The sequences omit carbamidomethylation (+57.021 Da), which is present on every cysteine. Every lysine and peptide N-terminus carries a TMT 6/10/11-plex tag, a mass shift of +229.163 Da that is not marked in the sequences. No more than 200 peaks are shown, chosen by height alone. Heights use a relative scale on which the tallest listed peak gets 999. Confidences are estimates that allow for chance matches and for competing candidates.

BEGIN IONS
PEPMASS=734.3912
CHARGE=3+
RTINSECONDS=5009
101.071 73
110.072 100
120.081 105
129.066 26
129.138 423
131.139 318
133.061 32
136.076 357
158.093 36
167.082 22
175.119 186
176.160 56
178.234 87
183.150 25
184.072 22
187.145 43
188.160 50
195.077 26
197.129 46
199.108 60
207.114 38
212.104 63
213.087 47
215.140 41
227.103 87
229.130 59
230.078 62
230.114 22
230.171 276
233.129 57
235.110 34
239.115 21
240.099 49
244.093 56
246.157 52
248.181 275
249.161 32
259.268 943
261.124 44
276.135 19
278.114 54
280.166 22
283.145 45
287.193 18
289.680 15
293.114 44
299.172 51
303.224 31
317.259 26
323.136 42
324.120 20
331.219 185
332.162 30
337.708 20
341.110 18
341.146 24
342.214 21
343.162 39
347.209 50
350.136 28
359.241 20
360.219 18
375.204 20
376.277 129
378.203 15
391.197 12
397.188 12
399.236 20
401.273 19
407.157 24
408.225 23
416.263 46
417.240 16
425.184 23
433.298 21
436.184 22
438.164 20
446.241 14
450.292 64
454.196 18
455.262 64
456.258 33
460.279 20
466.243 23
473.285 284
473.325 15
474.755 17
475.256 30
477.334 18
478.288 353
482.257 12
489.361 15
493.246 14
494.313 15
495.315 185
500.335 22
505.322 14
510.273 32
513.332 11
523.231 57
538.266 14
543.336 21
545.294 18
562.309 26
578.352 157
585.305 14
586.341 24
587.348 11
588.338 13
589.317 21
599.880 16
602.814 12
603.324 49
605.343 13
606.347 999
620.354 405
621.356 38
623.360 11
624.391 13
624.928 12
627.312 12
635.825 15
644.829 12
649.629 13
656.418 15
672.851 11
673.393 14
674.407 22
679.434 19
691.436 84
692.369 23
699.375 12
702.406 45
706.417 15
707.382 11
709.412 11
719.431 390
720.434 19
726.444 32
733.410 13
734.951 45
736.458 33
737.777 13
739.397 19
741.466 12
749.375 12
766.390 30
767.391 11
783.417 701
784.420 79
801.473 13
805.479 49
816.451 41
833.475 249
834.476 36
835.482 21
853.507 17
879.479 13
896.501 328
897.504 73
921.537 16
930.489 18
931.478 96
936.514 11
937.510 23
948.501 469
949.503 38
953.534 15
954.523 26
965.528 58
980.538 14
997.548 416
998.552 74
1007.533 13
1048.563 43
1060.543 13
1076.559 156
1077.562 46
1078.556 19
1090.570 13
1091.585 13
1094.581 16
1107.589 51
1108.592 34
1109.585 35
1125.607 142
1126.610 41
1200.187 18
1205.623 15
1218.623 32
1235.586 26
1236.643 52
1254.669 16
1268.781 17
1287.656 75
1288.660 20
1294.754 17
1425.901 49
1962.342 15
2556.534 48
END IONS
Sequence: TFQLNDQQTLYFGGLAR, probability 0.99
PTMs: only the fixed ones | Calculated monoisotopic mass: 2200.1480 Da | Precursor mass error: +1.7 ppm | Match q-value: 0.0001 | Protein: Uncharacterized protein YqeH (yqeH, P54453) | Protein positions: 247-263 | Precursor neutral mass: 2200.152 Da
Fragment assignments: 101.071 imm(Q) | 120.081 imm(F) | 129.138 reporter | 131.139 reporter | 136.076 imm(Y) | 158.093 y1-17 | 175.119 y1 | 187.145 int. TL-28 | 197.129 int. TL-18 | 212.104 int. QT-18 | 215.140 int. TL | 229.130 y2-17 | 230.078 int. ND | 230.114 int. QT | 230.171 intact tag | 244.093 int. DQ | 246.157 y2 | 276.135 int. FQ | 299.172 int. GGLA | 303.224 a1 | 331.219 b1 | 342.214 y3-17 | 343.162 int. LND | 359.241 y3 | 375.204 int. FGGL | 378.203 int. TLY | 399.236 y4-17 | 416.263 y4 | 425.184 int. YFGG | 450.292 a2 | 456.258 y5-17 | 460.279 b2-18 | 473.285 y5 | 478.288 b2 | 578.352 a3 | 588.338 b3-18 | 589.317 b3-17 | 603.324 y6-17 | 606.347 b3 | 620.354 y6 | 621.356 y6 M+1 | 691.436 a4 | 702.406 b4-17 | 719.431 b4 | 720.434 b4 M+1 | 766.390 y7-17 | 767.391 y7-17 M+1 | 783.417 y7 | 784.420 y7 M+1 | 805.479 a5 | 816.451 b5-17 | 833.475 b5 | 834.476 b5 M+1 | 835.482 b5 M+2 | 879.479 y8-17 | 896.501 y8 | 897.504 y8 M+1 | 930.489 b6-18 | 931.478 b6-17 | 948.501 b6 | 949.503 b6 M+1 | 997.548 y9 | 998.552 y9 M+1 | 1048.563 a7 | 1076.559 b7 | 1077.562 b7 M+1 | 1107.589 y10-18 | 1108.592 y10-18 M+1 | 1125.607 y10 | 1126.610 y10 M+1 | 1236.643 y11-17 | 1287.656 b9-18 | 1288.660 b9-18 M+1

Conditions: The biological source of the sample is Bacillus subtilis PY79. Conditions of this sample: strain: PY79; material: mature spores; extract: high pH reversed-phase peptide fraction; fraction: 6. The enzyme used for digestion was trypsin. Instrument of acquisition: Orbitrap Fusion.